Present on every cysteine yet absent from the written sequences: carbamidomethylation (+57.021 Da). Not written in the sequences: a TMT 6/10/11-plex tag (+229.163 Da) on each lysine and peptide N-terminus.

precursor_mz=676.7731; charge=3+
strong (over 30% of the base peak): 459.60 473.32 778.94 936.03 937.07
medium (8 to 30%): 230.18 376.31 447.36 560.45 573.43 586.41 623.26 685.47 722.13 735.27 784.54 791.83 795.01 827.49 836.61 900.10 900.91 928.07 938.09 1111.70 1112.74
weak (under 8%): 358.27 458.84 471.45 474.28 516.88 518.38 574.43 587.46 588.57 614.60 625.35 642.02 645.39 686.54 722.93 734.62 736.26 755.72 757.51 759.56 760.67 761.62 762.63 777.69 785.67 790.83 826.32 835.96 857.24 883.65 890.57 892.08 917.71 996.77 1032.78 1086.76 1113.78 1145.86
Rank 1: QDLVVVLDKLAK, probability 0.99
Mods: only the fixed ones
Calculated monoisotopic mass: 2027.2963 Da
Mass error: +0.6 ppm
Matched intensity: 53%
Neutral mass: 2027.297 Da
Fragment annotation:
376.31,y1
447.36,y2
459.60,y4^2
473.32,b2
474.28,b2 M+1
516.88,y5^2
560.45,y3
573.43,y6^2
586.41,b3
587.46,b3 M+1
623.26,y7^2
685.47,b4
686.54,b4 M+1
722.13,y9^2
735.27,b9^2
778.94,y10^2
784.54,b5
785.67,b5 M+1
791.83,b10^2
883.65,b6
917.71,y4
996.77,b7
1032.78,y5
1111.70,b8
1112.74,b8 M+1
1145.86,y6

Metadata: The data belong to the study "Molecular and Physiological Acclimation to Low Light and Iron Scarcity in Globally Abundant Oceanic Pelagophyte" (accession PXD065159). Organism of origin: Pelagomonas calceolata. Recorded for this sample: strain: CCMP1756; material: cells; medium: Aquil synthetic seawater; mixed conditions: iron replete, deplete and resupply at high and low light, day and night, plus pooled reference; fraction: 9. Digested with trypsin. Mass spectrometer: LTQ Orbitrap Velos. Fragmentation method: CID. Fragment m/z values are accurate only to about 0.5.